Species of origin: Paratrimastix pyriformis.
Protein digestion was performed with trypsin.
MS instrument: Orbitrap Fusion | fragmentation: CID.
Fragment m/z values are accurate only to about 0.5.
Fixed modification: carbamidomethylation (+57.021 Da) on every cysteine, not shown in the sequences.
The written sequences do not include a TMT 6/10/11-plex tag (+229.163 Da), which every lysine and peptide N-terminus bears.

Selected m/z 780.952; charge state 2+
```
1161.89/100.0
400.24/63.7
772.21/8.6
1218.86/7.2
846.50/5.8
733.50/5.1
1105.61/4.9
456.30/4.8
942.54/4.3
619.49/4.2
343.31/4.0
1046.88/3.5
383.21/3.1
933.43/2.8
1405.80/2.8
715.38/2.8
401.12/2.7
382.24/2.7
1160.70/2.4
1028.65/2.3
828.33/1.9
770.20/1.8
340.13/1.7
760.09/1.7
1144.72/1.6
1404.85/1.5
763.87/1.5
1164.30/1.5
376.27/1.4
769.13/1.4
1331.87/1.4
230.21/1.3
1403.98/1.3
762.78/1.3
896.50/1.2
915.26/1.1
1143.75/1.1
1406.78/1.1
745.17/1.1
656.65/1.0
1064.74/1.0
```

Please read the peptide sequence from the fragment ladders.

Neutral precursor mass: 1559.889 Da, from m/z 780.952 at charge 2+.

y ladder, starting at 19.018 for water plus a proton, read from the C-terminus:
y 400.24: +381.22 = an open gap
y 942.54: +542.30 = an open gap
y 1105.61: +163.07 = Y
y 1218.86: +113.25 = L/I
Step from the last y ion to MH+: 342.04 = L/I with the terminal +229.16

The b ladder begins at 1.007 (a proton) and is read from the N-terminus:
b1 343.31: +342.30 = L/I with the terminal +229.16
b2 456.30: +112.99 = L/I
b3 619.49: +163.19 = Y
b4 733.50: +114.01 = N
b5 846.50: +113.00 = L/I
b6 933.43: +86.93 = S
b7 1046.88: +113.45 = L/I
b8 1161.89: +115.01 = D
Spacing between the final b ion and MH+ minus water: 381.00 = an open gap

Sequence with mass gaps: LLYNLSLD(381.22 Da). Leu and Ile weigh the same, so both are written L.

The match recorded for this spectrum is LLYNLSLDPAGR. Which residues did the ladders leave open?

381.22 Da is PAGR, whose residues add up to 381.212.
Peptide mass: 1559.887 Da (calculated).

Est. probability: 99%
Marked peaks:
b8 1161.89
y4 400.24
precursor-H2O^2 772.21
y11 1218.86
b5 846.50
b4 733.50
y10 1105.61
b2 456.30
y9 942.54
b3 619.49
b1 343.31
b7 1046.88
y4-NH3 383.21
b6 933.43
y4+i 401.12
y4-H2O 382.24
b7-H2O 1028.65